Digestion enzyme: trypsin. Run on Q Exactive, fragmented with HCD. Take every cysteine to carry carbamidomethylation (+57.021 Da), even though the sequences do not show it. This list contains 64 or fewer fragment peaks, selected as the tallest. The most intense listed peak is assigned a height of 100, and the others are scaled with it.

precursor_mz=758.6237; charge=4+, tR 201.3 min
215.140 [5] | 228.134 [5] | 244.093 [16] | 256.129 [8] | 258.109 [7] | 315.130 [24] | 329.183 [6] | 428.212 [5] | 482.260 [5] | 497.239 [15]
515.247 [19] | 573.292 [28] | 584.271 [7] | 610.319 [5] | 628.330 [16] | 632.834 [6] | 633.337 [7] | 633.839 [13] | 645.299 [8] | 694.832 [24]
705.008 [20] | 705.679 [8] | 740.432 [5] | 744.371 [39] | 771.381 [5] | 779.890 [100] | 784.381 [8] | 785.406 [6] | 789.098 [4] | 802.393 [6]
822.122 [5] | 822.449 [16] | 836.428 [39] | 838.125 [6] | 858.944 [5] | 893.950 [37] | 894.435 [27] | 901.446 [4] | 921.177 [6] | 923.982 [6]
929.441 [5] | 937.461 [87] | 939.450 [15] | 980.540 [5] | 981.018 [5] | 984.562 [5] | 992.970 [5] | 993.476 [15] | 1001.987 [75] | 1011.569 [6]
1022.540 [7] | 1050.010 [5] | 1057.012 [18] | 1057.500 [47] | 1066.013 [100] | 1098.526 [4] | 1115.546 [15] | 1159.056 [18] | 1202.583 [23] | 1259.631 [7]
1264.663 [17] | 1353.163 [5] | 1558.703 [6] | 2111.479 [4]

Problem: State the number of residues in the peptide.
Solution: 27 amino acid residues.

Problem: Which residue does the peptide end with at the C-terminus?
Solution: The residue is arginine (R).

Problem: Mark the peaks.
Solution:
228.13  internal VQ
244.09  internal QD
258.11  internal QE
315.13  internal QDA
329.18  b3
428.21  internal QDAL
497.24  b5-H2O
515.25  b5
573.29  y4
610.32  b6-H2O
628.33  b6
645.30  y10^2+
694.83  y11^2+
744.37  y12^2+
771.38  y13-NH3^2+
779.89  y13^2+
784.38  b8-H2O
802.39  b8
836.43  y14^2+
893.95  y15^2+
901.45  b9
937.46  y16^2+
992.97  y17-H2O^2+
993.48  y17-NH3^2+
1001.99  y17^2+
1057.01  y18-H2O^2+
1057.50  y18-NH3^2+
1066.01  y18^2+
1115.55  y19^2+
1159.06  y20^2+
1202.58  y21^2+

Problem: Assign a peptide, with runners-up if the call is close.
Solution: TVQDALSSVQESDIAVVARGWMDNHFR
Confidence: 99%
Competing matches: n/a

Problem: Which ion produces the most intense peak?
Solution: m/z 1066.013 is identified as y18^2+, representing the last 18 residues (QESDIAVVARGWMDNHFR), charge 2+.